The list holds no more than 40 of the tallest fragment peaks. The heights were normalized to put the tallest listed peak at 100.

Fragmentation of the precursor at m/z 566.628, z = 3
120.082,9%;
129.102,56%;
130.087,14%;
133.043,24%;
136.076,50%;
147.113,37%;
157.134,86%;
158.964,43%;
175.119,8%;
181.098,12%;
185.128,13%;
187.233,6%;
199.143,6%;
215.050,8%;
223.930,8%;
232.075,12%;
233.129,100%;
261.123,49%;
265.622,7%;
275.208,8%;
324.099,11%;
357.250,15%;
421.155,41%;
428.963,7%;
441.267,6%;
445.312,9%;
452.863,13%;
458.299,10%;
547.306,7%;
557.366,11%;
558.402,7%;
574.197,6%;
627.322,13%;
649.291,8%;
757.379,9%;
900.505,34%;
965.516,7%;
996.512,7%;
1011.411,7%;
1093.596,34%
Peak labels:
129.102	y1-H2O
130.087	y1-NH3
133.043	immonium C(cam)
136.076	immonium Y
147.113	y1
157.134	a2
185.128	b2
275.208	y2
421.155	internal-PYC(+57.02)
441.267	y8 2+
445.312	y4
547.306	y10 2+
558.402	y5
627.322	y11 2+
649.291	internal-PDEGHI
757.379	y13 2+
1093.596	y10
Best candidate: ALPYC(+57.02)PDEGHIGLKK
Match probability: 99%
Elemental formula: C76H120N20O22S
Theoretical neutral mass: 1696.8607 Da
Precursor neutral mass: 1696.862 Da
Termini: one end was not made by the enzyme
Residues the ladder does not order: A1-L2, P3-Y4, P6-D7, E8-H10, G12-L13

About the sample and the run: The material is from Verticillium dahliae JR2. Sample details: strain: JR2; material: mycelium; medium: simulated xylem medium; time: 2 days; extract: GFP pull-down eluate. The digesting enzyme was trypsin. Data were collected on Q Exactive HF. Processing: isotope clusters collapsed and converted to charge 1; other peaks left as measured.